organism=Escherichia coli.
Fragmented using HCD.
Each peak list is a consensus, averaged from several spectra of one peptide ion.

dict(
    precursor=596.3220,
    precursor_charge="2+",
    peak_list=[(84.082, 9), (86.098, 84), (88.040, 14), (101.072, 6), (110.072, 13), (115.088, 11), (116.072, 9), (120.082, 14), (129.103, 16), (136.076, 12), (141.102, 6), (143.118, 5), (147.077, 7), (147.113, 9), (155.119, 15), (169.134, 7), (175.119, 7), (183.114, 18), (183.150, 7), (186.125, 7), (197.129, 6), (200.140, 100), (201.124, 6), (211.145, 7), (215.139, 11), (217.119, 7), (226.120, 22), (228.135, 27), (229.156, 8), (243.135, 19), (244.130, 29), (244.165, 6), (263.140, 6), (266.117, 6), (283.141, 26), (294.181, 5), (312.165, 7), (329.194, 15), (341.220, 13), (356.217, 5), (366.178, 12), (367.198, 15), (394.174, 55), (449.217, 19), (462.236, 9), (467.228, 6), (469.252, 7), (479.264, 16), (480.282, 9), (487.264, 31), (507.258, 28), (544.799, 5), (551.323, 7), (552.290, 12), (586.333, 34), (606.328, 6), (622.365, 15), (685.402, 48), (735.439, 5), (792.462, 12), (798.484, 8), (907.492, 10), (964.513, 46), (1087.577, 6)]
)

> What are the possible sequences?
NLGN[Deamidated]GIAAIGYK 0.99

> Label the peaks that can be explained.
| m/z | ion |
|---|---|
| 84.082 | immonium K-NH3 |
| 86.098 | immonium L/I |
| 129.103 | y1-H2O |
| 136.076 | immonium Y |
| 147.113 | y1 |
| 200.140 | a2 |
| 228.135 | b2 |
| 367.198 | y3 |
| 480.282 | y4 |
| 551.323 | y5 |
| 622.365 | y6 |
| 735.439 | y7 |
| 792.462 | y8 |
| 907.492 | y9 |
| 964.513 | y10 |

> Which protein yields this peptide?
Membrane protein insertase YidC (yidC, P25714), residues 278 to 289.

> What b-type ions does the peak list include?
b2.